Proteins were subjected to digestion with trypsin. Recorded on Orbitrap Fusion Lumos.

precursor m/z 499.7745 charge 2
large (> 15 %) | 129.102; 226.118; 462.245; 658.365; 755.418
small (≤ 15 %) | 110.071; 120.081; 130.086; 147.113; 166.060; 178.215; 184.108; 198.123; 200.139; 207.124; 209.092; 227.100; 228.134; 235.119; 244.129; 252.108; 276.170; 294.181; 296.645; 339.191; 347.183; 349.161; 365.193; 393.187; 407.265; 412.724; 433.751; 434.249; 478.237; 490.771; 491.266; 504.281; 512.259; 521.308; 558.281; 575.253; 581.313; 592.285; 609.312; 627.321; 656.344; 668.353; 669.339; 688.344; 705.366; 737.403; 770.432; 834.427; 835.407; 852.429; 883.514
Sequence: DKPHNIFK - confident
Modified residues: none
Elemental formula: C46H71N13O12
Share of listed intensity explained: 85%
Measured neutral mass: 997.534 Da
Order taken from the database: none
Fragment assignments: 755.418 (y6), 129.102 (y1-H2O), 226.118 (b2-H2O), 658.365 (y5), 462.245 (PHNI internal), 521.308 (y4), 349.161 (PHN internal), 235.119 (PH internal), 609.312 (PHNIF internal), 147.113 (y1), 294.181 (y2), 883.514 (y7), 130.086 (y1-NH3), 705.366 (b6), 244.129 (b2), 120.081 (immonium F), 365.193 (HNI internal), 228.134 (NI internal), 592.285 (b5), 252.108 (HN internal), 110.071 (immonium H), 227.100 (b2-NH3), 852.429 (b7), 296.645 (b5^2), 688.344 (b6-NH3), 276.170 (y2-H2O), 478.237 (b4), 490.771 (parent-H2O^2), 512.259 (HNIF internal), 200.139 (NI-CO internal), 407.265 (y3), 207.124 (PH-CO internal), 504.281 (y4-NH3), 575.253 (b5-NH3), 433.751 (y7-NH3^2), 834.427 (b7-H2O), 835.407 (b7-NH3)